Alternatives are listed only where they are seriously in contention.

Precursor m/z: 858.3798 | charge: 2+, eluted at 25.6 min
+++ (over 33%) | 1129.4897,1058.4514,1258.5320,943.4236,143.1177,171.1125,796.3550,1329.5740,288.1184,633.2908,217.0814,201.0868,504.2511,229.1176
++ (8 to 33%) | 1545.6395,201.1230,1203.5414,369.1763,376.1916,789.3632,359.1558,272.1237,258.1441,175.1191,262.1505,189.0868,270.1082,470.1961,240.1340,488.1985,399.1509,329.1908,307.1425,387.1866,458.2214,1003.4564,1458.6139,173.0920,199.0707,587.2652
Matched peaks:
a2 143.1177
b2 171.1125
internal EA-CO 173.0920
y1 175.1191
internal SE-CO 189.0868
internal SE-H2O 199.0707
internal EA 201.0868
internal SE 217.0814
b3-H2O 240.1340
b3 258.1441
y2 262.1505
internal SEA-H2O 270.1082
internal AEA 272.1237
internal SEA 288.1184
b4-H2O 369.1763
y3 376.1916
b4 387.1866
b5 458.2214
y4 504.2511
b6 587.2652
y5 633.2908
y6 796.3550
y7 943.4236
y8 1058.4514
y9 1129.4897
y10 1258.5320
y11 1329.5740
y12 1458.6139
y13 1545.6395
Shortlist:
  AVSEAEADFYEQNSR (prob. 99%)
Modifications: none
Chemical formula: C72H106N20O29
Precursor mass error: +0.9 ppm
Neutral mass: 1714.745 Da

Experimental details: Material from Homo sapiens was analysed. Fragmentation = HCD.